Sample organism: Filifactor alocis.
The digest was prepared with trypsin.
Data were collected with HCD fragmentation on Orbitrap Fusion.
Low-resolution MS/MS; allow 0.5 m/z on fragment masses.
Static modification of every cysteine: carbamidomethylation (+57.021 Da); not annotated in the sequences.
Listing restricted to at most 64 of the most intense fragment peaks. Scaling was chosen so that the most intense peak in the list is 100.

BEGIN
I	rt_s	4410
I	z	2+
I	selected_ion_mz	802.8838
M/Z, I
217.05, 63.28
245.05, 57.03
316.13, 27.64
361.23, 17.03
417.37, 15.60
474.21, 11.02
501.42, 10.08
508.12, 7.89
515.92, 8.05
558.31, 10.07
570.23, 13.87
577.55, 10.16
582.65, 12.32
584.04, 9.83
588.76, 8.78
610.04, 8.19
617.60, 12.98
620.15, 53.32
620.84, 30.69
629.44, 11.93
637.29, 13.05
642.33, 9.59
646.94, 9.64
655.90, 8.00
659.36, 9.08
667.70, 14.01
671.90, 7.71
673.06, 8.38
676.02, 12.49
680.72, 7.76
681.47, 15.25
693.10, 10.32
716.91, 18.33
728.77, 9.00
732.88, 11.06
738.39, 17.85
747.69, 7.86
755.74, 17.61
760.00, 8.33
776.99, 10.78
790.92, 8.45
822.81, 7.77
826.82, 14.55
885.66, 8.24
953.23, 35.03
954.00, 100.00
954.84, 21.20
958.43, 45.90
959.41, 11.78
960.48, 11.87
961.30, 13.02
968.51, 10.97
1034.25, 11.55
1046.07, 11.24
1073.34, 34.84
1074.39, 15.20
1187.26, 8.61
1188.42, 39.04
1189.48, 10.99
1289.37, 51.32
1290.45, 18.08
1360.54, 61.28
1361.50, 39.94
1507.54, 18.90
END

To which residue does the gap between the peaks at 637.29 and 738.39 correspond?
A difference of 101.10 is observed; it matches threonine (T), residue mass 101.05.

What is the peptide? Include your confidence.
1. PFATDDGYTYLSVR: 0.99

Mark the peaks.
a2 at 217.05, b2 at 245.05, b3 at 316.13, y3 at 361.23, b4 at 417.37, y4 at 474.21, y5 at 637.29, y12-H2O 2+ at 671.90, y12 2+ at 680.72, y6 at 738.39, y8 at 958.43, y8 isotope at 959.41, b9 at 968.51, y9 at 1073.34, y9 isotope at 1074.39, y10 at 1188.42, y10 isotope at 1189.48, y11 at 1289.37, y11 isotope at 1290.45, y12 at 1360.54, y12 isotope at 1361.50, y13 at 1507.54